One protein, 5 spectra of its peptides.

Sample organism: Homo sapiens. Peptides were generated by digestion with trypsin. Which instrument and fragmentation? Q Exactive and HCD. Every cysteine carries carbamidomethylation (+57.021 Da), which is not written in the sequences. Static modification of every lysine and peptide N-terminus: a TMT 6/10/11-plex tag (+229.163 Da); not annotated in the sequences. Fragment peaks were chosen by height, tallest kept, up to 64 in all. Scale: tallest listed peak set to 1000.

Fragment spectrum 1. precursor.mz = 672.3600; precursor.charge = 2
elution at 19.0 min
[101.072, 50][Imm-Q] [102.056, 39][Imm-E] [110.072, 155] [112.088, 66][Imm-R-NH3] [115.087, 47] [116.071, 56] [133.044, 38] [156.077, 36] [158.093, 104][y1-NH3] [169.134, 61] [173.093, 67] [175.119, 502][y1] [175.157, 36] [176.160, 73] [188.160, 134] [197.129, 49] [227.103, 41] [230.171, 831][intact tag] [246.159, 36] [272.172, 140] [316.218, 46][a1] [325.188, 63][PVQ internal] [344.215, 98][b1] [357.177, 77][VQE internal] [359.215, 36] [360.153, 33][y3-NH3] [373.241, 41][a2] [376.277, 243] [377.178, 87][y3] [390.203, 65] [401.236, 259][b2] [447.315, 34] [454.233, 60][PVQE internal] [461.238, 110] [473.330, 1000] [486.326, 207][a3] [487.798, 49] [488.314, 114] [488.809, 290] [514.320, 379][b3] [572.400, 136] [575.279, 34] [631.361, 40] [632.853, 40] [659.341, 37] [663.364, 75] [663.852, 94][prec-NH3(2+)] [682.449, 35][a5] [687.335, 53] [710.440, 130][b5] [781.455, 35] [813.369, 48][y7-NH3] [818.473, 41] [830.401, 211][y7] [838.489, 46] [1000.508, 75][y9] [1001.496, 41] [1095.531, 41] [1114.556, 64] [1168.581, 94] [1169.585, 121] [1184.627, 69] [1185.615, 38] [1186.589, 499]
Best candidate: NGLPVQESDR
Certainty: confident, 99%

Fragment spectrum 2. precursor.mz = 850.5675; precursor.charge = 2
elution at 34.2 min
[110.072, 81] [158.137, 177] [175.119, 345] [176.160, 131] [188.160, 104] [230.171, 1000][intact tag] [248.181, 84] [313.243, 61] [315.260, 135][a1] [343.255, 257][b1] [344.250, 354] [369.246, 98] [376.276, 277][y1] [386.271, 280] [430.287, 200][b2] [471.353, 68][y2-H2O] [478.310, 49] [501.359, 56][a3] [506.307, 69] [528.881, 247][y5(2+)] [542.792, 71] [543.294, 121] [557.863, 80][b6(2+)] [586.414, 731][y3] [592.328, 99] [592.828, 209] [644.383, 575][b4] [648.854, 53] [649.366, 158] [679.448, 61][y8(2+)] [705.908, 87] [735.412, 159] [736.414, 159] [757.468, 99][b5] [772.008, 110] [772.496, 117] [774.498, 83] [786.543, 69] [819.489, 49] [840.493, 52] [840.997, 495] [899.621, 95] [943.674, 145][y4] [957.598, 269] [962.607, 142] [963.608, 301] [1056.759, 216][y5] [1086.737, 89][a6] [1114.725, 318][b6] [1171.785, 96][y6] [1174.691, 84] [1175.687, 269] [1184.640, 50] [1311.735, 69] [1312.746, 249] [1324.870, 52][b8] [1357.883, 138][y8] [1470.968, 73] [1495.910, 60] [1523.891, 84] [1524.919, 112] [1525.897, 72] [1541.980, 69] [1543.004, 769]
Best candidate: LSVDLKPLK
Certainty: confident, 99%

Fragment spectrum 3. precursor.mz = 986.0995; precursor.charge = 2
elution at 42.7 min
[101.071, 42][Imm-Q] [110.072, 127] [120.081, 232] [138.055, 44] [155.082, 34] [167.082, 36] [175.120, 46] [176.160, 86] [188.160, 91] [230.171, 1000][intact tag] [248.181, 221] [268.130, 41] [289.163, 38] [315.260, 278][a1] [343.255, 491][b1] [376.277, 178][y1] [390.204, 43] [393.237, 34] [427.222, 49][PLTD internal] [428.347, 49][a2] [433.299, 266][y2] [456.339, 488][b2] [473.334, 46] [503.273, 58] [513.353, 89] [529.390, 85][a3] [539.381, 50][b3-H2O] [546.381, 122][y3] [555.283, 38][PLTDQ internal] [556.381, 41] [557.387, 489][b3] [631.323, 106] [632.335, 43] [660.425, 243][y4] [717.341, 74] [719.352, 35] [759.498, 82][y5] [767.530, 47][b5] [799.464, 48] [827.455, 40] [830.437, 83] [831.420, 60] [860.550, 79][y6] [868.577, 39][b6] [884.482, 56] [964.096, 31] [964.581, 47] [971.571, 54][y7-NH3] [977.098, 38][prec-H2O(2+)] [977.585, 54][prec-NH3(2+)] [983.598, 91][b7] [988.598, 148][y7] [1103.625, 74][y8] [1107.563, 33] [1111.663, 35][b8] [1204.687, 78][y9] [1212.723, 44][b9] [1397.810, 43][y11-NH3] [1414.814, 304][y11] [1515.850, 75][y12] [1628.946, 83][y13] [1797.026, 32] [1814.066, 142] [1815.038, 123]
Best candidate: ILTPLTDQTVNLGK
Certainty: confident, 99%

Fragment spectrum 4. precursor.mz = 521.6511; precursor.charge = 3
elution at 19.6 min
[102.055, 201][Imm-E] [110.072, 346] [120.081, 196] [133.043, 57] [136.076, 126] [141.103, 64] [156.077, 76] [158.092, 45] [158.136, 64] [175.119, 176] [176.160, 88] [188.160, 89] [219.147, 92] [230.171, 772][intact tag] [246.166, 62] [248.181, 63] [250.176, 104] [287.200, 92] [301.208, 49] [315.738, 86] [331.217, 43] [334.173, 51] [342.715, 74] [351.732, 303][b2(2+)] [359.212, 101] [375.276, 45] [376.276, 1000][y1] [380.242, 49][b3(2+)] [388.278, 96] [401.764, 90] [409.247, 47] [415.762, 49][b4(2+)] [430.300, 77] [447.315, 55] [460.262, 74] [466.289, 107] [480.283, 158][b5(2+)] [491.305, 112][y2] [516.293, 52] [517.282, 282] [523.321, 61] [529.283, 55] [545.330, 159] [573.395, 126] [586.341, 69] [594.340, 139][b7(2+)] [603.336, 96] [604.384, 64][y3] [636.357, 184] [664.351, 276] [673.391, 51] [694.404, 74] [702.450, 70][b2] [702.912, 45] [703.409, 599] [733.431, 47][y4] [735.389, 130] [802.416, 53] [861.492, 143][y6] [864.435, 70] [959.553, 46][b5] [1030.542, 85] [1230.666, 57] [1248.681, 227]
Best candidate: KDGAEIDK
Certainty: confident, 99%

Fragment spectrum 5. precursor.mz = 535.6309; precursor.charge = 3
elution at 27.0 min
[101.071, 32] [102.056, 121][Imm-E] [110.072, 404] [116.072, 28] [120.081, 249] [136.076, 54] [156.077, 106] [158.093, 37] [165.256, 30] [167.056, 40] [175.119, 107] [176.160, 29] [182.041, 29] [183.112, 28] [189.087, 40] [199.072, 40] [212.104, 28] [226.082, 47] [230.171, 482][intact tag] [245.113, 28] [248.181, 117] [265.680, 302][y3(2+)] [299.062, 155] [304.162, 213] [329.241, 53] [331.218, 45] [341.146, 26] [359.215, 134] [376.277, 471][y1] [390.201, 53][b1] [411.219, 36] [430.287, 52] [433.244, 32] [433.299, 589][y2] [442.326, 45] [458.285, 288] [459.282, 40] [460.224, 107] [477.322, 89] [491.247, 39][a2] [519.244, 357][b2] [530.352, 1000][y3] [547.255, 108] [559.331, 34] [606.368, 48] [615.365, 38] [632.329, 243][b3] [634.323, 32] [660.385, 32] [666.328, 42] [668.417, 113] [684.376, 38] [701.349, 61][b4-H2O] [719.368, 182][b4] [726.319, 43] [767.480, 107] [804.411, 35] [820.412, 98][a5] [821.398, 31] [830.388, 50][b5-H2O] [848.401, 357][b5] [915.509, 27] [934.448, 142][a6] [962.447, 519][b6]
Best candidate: CEISENIPGK
Certainty: confident, 99%

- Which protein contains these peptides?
  Myosin-binding protein C, slow-type (MYBPC1, Q00872).

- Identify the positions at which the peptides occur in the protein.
  LSVDLKPLK (426-434), ILTPLTDQTVNLGK (435-448), CEISENIPGK (454-463), NGLPVQESDR (467-476), KDGAEIDK (875-882).

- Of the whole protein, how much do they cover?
  The sequence coverage is 51 of 1141 residues, equal to 4%.